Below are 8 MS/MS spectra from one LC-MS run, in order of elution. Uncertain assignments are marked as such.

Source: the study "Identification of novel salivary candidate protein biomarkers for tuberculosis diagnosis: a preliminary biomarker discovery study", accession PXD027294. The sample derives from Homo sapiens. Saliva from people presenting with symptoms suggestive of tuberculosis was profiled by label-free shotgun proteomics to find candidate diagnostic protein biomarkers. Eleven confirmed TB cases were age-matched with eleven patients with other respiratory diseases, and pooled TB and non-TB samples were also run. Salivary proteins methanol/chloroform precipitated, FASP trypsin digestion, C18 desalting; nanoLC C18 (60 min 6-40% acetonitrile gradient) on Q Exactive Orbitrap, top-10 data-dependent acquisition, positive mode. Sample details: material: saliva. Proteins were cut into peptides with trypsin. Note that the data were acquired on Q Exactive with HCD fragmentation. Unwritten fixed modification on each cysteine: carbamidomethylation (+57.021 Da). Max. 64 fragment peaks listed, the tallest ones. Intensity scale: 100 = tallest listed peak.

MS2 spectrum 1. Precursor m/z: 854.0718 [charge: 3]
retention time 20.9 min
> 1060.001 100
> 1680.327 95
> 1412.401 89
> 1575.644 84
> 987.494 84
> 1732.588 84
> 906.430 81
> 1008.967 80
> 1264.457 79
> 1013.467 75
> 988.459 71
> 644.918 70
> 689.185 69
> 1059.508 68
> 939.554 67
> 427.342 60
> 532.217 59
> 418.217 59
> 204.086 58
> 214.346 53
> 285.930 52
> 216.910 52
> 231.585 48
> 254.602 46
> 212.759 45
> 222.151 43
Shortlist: none found
Observed mass: 2559.194 Da

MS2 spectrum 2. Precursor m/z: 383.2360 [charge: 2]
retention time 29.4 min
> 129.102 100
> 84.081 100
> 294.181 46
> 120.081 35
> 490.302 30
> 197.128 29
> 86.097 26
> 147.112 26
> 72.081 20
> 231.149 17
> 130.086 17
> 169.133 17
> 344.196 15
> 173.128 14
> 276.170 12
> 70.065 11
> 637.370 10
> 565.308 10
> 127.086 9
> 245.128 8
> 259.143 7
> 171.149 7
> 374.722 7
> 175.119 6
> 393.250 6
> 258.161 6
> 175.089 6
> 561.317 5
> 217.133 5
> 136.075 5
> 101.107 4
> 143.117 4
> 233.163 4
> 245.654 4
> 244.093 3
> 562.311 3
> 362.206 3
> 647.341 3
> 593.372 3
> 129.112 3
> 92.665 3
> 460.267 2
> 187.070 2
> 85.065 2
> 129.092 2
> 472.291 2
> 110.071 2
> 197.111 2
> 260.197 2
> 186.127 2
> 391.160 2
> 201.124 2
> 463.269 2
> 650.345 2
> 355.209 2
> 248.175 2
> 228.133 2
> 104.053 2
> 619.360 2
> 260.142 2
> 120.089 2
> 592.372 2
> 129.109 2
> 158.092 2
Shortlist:
- GKTGKFK [40%]
- none of these [60%]
Observed mass: 764.457 Da
Matched peaks: 84.08 = immonium K-NH3 | 101.11 = immonium K | 120.08 = immonium F | 129.10 = y1-H2O | 130.09 = y1-NH3 | 147.11 = y1 | 186.13 = b2 | 228.13 = b5-NH3²⁺ | 276.17 = y2-H2O | 294.18 = y2 | 344.20 = b4 | 374.72 = precursor-NH3²⁺ | 472.29 = b5 | 619.36 = b6

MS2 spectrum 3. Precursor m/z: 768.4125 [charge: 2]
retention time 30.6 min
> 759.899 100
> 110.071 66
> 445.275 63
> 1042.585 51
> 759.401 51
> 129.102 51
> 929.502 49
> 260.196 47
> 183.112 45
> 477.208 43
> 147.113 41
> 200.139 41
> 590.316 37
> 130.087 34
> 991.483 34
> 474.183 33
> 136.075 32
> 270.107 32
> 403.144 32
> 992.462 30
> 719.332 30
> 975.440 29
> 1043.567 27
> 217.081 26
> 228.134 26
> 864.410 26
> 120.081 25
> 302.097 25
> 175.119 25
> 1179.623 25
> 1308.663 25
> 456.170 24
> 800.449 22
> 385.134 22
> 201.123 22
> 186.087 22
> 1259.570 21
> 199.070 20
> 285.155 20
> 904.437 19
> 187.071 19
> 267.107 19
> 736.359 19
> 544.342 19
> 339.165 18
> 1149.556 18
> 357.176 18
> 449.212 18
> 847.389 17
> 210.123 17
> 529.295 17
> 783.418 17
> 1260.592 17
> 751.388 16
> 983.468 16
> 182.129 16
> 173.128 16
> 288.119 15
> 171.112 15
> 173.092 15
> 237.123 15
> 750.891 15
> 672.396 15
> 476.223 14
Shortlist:
- QVEHLEQQVGQLK [99%]
Modifications: none; Mass error: +0.1 ppm; Cleavages seen: 10 of 12; Observed mass: 1534.810 Da
Matched peaks: 110.07 = immonium H | 129.10 = y1-H2O | 130.09 = y1-NH3 | 147.11 = y1 | 186.09 = int GQ | 200.14 = a2 | 210.12 = b2-H2O | 228.13 = b2 | 260.20 = y2 | 267.11 = int EH | 285.16 = int QVG | 339.17 = b3-H2O | 357.18 = b3 | 445.28 = y4 | 476.22 = b4-H2O | 477.21 = b4-NH3 | 544.34 = y5 | 590.32 = y10²⁺ | 672.40 = y6 | 719.33 = b6-NH3 | 736.36 = b6 | 759.40 = precursor-H2O²⁺ | 759.90 = precursor-NH3²⁺ | 800.45 = y7 | 847.39 = b7-NH3 | 864.41 = b7 | 929.50 = y8 | 975.44 = b8-NH3 | 992.46 = b8 | 1042.59 = y9

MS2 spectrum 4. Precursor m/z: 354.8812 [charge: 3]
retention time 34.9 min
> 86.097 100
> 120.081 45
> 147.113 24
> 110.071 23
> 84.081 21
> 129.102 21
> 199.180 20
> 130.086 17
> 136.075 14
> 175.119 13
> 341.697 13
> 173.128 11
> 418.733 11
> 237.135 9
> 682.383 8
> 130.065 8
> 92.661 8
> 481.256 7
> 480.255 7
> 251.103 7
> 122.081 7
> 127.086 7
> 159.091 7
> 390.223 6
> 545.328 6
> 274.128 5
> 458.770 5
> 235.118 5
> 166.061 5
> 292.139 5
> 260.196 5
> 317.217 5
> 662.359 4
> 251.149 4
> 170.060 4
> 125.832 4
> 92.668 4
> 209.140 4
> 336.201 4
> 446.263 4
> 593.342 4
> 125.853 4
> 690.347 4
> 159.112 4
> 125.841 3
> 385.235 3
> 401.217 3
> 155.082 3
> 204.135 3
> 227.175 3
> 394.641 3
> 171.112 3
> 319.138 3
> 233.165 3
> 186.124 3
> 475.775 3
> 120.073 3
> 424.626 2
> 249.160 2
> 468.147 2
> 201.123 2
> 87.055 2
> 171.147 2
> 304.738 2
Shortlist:
- LLGPHVEGLK [99%]
Modifications: none; Mass error: -1.5 ppm; Cleavages seen: 8 of 9; Observed mass: 1061.622 Da
Matched peaks: 84.08 = immonium K-NH3 | 86.10 = immonium L/I | 110.07 = immonium H | 127.09 = int GP-CO | 129.10 = y1-H2O | 130.09 = y1-NH3 | 147.11 = y1 | 155.08 = int GP | 159.11 = y3²⁺ | 171.11 = int LG | 199.18 = a2 | 209.14 = int HV-CO | 227.18 = b2 | 235.12 = int PH | 237.14 = int HV | 260.20 = y2 | 292.14 = int GPH | 317.22 = y3 | 341.70 = y6²⁺ | 390.22 = y7²⁺ | 418.73 = y8²⁺ | 446.26 = y4 | 458.77 = b9²⁺ | 545.33 = y5 | 682.38 = y6

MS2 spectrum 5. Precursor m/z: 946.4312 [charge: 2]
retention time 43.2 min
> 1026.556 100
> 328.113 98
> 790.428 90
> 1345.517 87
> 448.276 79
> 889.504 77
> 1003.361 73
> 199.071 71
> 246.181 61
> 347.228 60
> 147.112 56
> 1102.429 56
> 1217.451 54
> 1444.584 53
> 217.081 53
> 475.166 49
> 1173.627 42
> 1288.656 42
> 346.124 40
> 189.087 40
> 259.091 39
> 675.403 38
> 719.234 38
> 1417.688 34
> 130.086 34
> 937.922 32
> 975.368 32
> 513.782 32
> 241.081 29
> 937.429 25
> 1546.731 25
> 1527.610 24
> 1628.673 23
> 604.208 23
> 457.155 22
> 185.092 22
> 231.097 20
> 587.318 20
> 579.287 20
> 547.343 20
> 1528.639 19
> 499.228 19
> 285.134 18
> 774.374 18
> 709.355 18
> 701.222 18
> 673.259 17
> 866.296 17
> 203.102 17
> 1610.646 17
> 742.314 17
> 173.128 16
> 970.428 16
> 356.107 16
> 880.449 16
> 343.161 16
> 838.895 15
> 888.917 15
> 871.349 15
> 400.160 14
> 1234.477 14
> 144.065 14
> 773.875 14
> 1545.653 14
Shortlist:
- DTEEEDFHVDQVTTVK [99%]
Modifications: none; Mass error: -0.2 ppm; Cleavages seen: 15 of 15; Observed mass: 1890.848 Da
Matched peaks: 130.09 = y1-NH3 | 147.11 = y1 | 185.09 = int TT-H2O | 189.09 = a2 | 199.07 = b2-H2O | 203.10 = int TT | 217.08 = b2 | 231.10 = int TE | 241.08 = int EE-H2O | 246.18 = y2 | 259.09 = int EE | 285.13 = int FH | 328.11 = b3-H2O | 343.16 = int VDQ | 346.12 = b3 | 347.23 = y3 | 400.16 = int DFH | 448.28 = y4 | 457.16 = b4-H2O | 475.17 = b4 | 499.23 = int DFHV | 513.78 = y9²⁺ | 547.34 = y5 | 587.32 = y10²⁺ | 604.21 = b5 | 673.26 = b11²⁺ | 675.40 = y6 | 701.22 = b6-H2O | 709.36 = y12²⁺ | 719.23 = b6 | 773.88 = y13²⁺ | 774.37 = y13²⁺ iso1 | 790.43 = y7 | 866.30 = b7 | 888.92 = y15²⁺ | 889.50 = y8 | 937.43 = precursor-H2O²⁺ | 937.92 = precursor-NH3²⁺ | 975.37 = a8 | 1003.36 = b8 | 1026.56 = y9 | 1102.43 = b9 | 1173.63 = y10 | 1217.45 = b10 | 1288.66 = y11 | 1345.52 = b11 | 1417.69 = y12 | 1444.58 = b12 | 1527.61 = b13-H2O | 1546.73 = y13 | 1628.67 = b14-H2O

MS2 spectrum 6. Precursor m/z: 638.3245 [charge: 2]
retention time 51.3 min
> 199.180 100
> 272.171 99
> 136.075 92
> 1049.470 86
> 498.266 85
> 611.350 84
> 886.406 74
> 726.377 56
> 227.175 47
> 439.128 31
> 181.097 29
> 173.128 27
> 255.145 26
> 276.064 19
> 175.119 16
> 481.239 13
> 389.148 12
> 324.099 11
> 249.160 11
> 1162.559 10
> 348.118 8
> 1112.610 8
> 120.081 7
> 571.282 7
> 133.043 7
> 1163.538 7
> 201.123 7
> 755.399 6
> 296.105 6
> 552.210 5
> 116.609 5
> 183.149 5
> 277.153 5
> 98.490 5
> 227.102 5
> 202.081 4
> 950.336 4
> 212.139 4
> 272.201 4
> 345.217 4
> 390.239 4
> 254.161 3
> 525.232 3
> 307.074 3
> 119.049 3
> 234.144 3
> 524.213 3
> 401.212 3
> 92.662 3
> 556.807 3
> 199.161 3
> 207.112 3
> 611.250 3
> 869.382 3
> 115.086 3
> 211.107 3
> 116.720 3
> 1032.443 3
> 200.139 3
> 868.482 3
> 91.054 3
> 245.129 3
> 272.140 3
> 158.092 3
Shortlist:
- LIYYASKDM(ox)R [90%]
Modifications: oxidation on M9; Mass error: +1.2 ppm; Cleavages seen: 4 of 9; Observed mass: 1274.634 Da
Matched peaks: 136.08 = immonium Y | 158.09 = y1-NH3 | 175.12 = y1 | 199.18 = a2 | 227.18 = b2 | 390.24 = b3 | 869.38 = y7-NH3 | 886.41 = y7 | 1032.44 = y8-NH3 | 1049.47 = y8 | 1162.56 = y9

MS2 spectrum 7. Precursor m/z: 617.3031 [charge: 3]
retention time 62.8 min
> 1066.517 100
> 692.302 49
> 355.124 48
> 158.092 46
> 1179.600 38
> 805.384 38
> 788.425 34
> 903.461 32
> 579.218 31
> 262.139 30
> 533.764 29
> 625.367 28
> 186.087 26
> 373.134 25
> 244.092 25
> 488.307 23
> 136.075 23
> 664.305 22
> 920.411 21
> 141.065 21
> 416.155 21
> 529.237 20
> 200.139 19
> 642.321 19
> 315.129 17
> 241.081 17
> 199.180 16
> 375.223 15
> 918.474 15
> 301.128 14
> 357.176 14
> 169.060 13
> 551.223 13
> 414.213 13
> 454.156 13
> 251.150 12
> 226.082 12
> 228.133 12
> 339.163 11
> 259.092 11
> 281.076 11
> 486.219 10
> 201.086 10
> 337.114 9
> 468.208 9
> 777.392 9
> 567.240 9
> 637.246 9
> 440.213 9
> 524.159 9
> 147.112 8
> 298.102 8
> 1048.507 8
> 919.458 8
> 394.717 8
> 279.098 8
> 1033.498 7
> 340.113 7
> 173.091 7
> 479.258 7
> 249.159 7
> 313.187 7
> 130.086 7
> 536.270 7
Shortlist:
- NAEENLIYDYHLIDK [99%]
Modifications: none; Mass error: -1.0 ppm; Cleavages seen: 11 of 14; Observed mass: 1848.887 Da
Matched peaks: 130.09 = y1-NH3 | 136.08 = immonium Y | 147.11 = y1 | 158.09 = a2 | 169.06 = b2-NH3 | 173.09 = int AE-CO | 186.09 = b2 | 200.14 = int NL-CO | 201.09 = int AE | 226.08 = int EN-H2O | 228.13 = int NL | 241.08 = int EE-H2O | 244.09 = int EN | 251.15 = int HL | 259.09 = int EE | 262.14 = y2 | 279.10 = int YD | 298.10 = b3-NH3 | 301.13 = int YH | 313.19 = y5²⁺ | 315.13 = b3 | 339.16 = int ENL-H2O | 355.12 = int EEN-H2O | 357.18 = int ENL | 373.13 = int EEN | 375.22 = y3 | 394.72 = y6²⁺ | 414.21 = int YHL | 416.16 = int DYH | 479.26 = int HLID | 486.22 = int EENL | 488.31 = y4 | 529.24 = int DYHL | 533.76 = y8²⁺ | 579.22 = int YDYH | 625.37 = y5 | 788.43 = y6 | 903.46 = y7 | 1048.51 = y8-H2O | 1066.52 = y8 | 1179.60 = y9

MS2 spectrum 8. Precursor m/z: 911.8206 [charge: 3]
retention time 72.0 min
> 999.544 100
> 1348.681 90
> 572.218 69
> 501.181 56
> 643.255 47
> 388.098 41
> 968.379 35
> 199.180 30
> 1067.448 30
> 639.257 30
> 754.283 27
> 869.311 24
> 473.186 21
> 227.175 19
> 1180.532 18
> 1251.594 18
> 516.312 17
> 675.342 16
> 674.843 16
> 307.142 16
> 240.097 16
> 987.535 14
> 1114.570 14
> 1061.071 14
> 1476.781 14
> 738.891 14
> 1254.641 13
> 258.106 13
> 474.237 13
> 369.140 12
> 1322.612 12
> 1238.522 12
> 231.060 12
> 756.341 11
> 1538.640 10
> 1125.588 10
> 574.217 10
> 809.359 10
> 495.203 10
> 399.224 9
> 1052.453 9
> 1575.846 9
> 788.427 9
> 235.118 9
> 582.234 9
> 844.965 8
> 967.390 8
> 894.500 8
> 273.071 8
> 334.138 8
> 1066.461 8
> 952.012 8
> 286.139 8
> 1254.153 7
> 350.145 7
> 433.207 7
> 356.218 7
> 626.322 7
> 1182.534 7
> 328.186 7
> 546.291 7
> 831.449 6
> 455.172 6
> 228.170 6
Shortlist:
- LLEQEFADVIVKPHDPATVDEVLR [99%]
Modifications: none; Mass error: +0.5 ppm; Cleavages seen: 15 of 23; Observed mass: 2732.440 Da
Matched peaks: 199.18 = a2 | 227.18 = b2 | 286.14 = int ADV | 328.19 = int DVI | 334.14 = int FAD | 350.15 = int PHD | 356.22 = b3 | 399.22 = int ADVI | 433.21 = int FADV | 516.31 = y4 | 626.32 = y11²⁺ | 674.84 = y12²⁺ | 675.34 = y12²⁺ iso1 | 738.89 = y13²⁺ | 788.43 = y14²⁺ | 831.45 = y7 | 844.97 = y15²⁺ | 894.50 = y16²⁺ | 987.54 = y18²⁺ | 999.54 = y9 | 1061.07 = y19²⁺ | 1114.57 = y10 | 1125.59 = y20²⁺ | 1254.15 = y22²⁺ | 1348.68 = y12 | 1476.78 = y13 | 1575.85 = y14